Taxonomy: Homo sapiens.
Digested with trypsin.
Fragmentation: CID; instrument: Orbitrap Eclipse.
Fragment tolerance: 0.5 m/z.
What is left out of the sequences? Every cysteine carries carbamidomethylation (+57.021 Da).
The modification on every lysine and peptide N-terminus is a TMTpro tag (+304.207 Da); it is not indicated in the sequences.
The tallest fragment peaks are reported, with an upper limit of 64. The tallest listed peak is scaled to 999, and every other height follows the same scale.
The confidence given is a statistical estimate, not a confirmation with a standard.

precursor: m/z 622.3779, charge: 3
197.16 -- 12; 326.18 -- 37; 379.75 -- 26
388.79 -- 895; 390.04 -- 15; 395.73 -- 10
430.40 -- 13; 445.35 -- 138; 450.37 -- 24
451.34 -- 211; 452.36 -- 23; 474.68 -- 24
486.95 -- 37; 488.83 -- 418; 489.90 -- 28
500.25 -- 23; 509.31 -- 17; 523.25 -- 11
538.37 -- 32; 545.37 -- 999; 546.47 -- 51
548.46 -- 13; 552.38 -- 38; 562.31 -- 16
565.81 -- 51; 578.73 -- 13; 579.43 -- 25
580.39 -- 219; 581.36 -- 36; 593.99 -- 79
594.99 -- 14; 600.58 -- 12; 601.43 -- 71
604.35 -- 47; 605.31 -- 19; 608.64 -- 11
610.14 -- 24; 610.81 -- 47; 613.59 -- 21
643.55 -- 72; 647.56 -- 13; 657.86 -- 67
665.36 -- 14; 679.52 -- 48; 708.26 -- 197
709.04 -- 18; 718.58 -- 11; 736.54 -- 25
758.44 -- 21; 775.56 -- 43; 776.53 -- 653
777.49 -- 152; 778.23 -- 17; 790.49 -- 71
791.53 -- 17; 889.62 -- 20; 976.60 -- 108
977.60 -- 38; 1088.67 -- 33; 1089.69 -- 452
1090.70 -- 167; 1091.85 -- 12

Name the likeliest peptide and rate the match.
1) SVLWWLPVEK (very strong, 99%)

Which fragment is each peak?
{"388.79": "y4 2+", "445.35": "y5 2+", "451.34": "y1", "452.36": "y1 M+1", "488.83": "b5 2+", "538.37": "y6 2+", "545.37": "b6 2+", "580.39": "y2", "581.36": "y2 M+1", "593.99": "b7 2+", "604.35": "b3", "605.31": "b3 M+1", "643.55": "b8 2+", "679.52": "y3", "708.26": "b9 2+", "758.44": "y4-H2O", "776.53": "y4", "777.49": "y4 M+1", "790.49": "b4", "791.53": "b4 M+1", "889.62": "y5", "976.60": "b5", "977.60": "b5 M+1", "1089.69": "b6", "1090.70": "b6 M+1"}

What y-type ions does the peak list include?
y1, y2, y3, y4, y5 and y6.

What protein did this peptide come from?
Inactive C-alpha-formylglycine-generating enzyme 2 (SUMF2, Q8NBJ7), residues 114 to 123.

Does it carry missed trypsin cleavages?
No.